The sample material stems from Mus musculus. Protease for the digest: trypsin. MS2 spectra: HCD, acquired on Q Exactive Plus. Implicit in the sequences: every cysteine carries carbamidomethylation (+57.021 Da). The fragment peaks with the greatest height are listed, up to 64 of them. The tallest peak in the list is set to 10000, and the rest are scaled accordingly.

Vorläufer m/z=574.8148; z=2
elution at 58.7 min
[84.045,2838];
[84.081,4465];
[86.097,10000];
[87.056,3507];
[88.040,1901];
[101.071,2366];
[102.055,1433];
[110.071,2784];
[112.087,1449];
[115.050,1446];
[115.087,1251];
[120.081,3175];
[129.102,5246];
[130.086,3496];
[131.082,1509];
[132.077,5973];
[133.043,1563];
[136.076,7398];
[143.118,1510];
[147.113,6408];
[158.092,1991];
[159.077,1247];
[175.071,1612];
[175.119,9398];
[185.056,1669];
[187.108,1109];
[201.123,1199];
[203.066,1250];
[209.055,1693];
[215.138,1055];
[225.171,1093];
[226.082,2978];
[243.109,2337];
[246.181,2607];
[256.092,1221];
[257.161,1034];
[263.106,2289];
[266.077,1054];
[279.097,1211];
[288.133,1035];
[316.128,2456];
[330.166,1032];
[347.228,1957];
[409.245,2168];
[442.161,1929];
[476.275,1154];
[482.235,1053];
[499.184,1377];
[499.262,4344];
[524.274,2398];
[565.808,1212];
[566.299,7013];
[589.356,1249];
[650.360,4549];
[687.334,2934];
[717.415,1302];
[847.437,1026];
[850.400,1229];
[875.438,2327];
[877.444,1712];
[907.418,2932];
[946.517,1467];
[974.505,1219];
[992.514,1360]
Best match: RLNDFASAVR
Certainty: 0.90
Close rivals: none
Precursor error: +4.6 ppm; Share of listed intensity explained: 35%; Backbone bonds with an ion: 4 of 9; Protein match: Cytochrome c oxidase subunit 5A, mitochondrial (Cox5a, P12787); Species: Mus musculus; Stretches of unproven order: L2-D4, F5-A8
Peak annotations: 175.119 y1, 650.360 y6, 992.514 y9, 499.262 b4, 875.438 b8, 974.505 b9, 158.092 y1-NH3, 257.161 y2-NH3, 482.235 b4-NH3, 847.437 a8, 565.808 prec-H2O²⁺, 566.299 prec-NH3²⁺, 86.097 immonium L/I, 87.056 immonium N, 88.040 immonium D, 112.087 immonium R-NH3, 120.081 immonium F